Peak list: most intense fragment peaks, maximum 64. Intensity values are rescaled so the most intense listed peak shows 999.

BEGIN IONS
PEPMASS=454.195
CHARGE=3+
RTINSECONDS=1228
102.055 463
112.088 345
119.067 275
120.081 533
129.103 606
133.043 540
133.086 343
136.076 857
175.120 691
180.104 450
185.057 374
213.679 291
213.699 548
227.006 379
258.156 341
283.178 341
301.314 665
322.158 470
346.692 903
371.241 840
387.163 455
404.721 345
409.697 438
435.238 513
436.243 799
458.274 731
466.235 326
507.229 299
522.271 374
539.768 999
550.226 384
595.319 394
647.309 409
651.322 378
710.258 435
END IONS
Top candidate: DDRYC[Carbamidomethyl]ESIM[Oxidation]R 0.99
Matched intensity: 45%
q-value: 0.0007
Protein match: Angiogenin (ANG, P03950)
Taxon: Homo sapiens
Fragment matches: immonium Y at 136.076, y3-CH4SO at 371.241, y4-CH4SO at 458.274, y1 at 175.120, immonium C(cam) at 133.043, y3 at 435.238, y2 at 322.158, immonium E at 102.055, b3 at 387.163, b5 at 710.258, b4 at 550.226, y5 at 651.322, y4 at 522.271, immonium R-NH3 at 112.088, y2-CH4SO at 258.156

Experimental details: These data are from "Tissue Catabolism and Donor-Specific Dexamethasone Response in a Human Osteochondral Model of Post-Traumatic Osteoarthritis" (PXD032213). This one is from Homo sapiens. Conditions of this sample: material: explant culture medium; clinical group: normal (Collins grade 0-1); treatment: no treatment; time: pooled medium days 3-21; medium: low-glucose phenol red-free DMEM. Proteins were cut into peptides with trypsin. Spectra were acquired by HCD fragmentation; the instrument was Q Exactive HF-X.